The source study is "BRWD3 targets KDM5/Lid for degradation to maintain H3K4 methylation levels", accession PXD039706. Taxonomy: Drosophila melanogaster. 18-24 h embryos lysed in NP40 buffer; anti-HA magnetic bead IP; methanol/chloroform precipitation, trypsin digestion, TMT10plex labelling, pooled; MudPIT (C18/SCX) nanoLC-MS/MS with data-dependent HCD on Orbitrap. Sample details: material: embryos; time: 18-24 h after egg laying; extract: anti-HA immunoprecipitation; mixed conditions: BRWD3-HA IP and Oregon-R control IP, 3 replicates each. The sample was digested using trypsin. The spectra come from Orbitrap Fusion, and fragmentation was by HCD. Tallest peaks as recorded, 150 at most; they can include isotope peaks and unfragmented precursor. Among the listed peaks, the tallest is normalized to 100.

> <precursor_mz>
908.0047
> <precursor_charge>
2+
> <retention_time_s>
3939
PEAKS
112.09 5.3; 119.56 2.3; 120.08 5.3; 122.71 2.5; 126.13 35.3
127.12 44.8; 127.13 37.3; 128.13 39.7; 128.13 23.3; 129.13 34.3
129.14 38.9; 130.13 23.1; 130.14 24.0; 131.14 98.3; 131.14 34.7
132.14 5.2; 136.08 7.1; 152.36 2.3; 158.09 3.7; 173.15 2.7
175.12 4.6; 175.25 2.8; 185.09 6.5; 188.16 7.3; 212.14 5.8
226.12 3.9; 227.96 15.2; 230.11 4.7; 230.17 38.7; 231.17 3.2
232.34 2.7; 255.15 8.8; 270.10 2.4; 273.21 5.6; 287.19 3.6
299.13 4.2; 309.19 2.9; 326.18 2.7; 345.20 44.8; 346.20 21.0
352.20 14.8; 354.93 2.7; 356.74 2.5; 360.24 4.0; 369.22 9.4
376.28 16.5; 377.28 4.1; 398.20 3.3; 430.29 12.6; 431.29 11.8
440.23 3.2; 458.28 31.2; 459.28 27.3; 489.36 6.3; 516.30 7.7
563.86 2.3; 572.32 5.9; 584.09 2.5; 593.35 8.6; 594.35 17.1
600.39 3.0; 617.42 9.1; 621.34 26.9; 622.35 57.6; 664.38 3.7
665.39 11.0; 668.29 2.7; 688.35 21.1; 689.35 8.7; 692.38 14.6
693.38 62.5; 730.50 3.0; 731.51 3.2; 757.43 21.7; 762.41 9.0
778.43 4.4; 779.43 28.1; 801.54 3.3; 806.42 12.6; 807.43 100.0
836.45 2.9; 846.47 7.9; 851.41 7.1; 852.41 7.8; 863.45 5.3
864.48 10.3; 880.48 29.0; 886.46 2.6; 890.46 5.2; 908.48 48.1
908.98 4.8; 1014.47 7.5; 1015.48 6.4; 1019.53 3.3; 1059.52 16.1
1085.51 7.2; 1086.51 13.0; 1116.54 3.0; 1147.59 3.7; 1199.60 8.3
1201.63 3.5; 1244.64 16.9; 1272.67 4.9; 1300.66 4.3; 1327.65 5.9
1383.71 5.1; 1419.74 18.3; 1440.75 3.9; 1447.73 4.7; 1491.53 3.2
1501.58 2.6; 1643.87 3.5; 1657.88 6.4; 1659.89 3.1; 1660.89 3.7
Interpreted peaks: {"131.14": "tag reporter", "127.12": "tag reporter", "128.13": "tag reporter", "129.14": "tag reporter", "230.17": "cleaved tag", "127.13": "tag reporter", "126.13": "tag reporter", "131.14": "tag reporter", "129.13": "tag reporter", "130.14": "tag reporter", "128.13": "tag reporter", "130.13": "tag reporter", "688.35": "b5", "376.28": "y1", "617.42": "y3", "689.35": "b5 isotope", "852.41": "b6 isotope", "516.30": "b3", "1014.47": "b7", "1085.51": "b8", "136.08": "immonium Y", "851.41": "b6", "1015.48": "b7 isotope", "489.36": "y2", "132.14": "tag reporter isotope", "377.28": "y1 isotope", "360.24": "a2", "287.19": "b1", "801.54": "y5", "231.17": "cleaved tag isotope", "730.50": "y4", "600.39": "y3-NH3"}
Leading candidate: [TMT6plex]-GTQGDYYALQLK[TMT6plex]
Assignment confidence: fairly confident, 90%
Calculated mass: 1813.9980 Da
Backbone bonds with an ion: 9 of 11
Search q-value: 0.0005
Order not fixed by the main ion series: T2-Q3, G4-D5